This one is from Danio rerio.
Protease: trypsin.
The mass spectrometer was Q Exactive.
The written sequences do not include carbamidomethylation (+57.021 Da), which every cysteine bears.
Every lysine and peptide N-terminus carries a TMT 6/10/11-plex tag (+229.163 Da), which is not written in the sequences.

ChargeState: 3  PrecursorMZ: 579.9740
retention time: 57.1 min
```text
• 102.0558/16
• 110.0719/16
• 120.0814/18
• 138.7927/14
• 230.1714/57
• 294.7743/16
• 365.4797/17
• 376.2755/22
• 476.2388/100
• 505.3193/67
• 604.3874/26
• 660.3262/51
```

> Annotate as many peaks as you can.
- 476.2388: b2
- 505.3193: y2
- 230.1714: cleaved tag
- 660.3262: b4
- 604.3874: y3
- 376.2755: y1
- 102.0558: imm E

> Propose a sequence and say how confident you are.
MDPSLTEMVEK (99%)